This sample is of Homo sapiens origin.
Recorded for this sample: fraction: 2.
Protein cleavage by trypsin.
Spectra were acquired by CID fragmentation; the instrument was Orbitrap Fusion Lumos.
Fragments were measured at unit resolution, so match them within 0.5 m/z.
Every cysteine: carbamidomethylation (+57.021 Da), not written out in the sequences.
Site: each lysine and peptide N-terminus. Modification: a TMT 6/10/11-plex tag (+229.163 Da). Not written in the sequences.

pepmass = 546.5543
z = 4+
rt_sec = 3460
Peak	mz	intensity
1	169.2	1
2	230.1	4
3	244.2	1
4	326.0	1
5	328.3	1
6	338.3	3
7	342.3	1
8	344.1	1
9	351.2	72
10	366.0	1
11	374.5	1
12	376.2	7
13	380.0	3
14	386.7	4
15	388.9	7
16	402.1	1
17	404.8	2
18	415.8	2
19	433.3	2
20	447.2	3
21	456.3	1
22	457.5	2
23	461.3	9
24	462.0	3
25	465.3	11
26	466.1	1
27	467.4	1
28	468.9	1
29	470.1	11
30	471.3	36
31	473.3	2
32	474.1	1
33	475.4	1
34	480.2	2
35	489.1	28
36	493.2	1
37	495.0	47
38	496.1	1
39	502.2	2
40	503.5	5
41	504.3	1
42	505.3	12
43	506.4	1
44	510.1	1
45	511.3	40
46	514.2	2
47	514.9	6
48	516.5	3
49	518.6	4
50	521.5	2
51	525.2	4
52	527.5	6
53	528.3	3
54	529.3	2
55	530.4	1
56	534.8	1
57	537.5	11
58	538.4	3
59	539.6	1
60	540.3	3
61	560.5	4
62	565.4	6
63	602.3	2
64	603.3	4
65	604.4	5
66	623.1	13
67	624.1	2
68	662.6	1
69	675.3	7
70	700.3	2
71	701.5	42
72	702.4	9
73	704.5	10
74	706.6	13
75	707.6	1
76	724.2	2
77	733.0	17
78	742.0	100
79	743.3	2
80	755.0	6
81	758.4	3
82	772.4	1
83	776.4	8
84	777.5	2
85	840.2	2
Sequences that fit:
1) VCDATYDKAPVEK [very high]
Chemical formula: C88[13C]12H162N19[15N]3O29S; Precursor mass error: -1.4 ppm; Matched intensity: 59%; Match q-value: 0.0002; Neutral mass: 2182.188 Da
Fragment ions: 351.2 y4(2+) | 376.2 y1 | 386.7 y5(2+) | 461.3 a2 or b6-H2O(2+) | 470.1 b6(2+) or y8(3+) | 471.3 b2-H2O | 505.3 y2 | 506.4 y2 13C | 565.4 y6(2+) | 623.1 y7(2+) | 675.3 b4 | 701.5 y4 | 702.4 y4 13C | 704.5 y8(2+) | 706.6 b8(2+) | 733.0 b9-H2O(2+) | 742.0 b9(2+) | 755.0 y9(2+) | 758.4 b5-H2O | 776.4 b5 | 777.5 b5 13C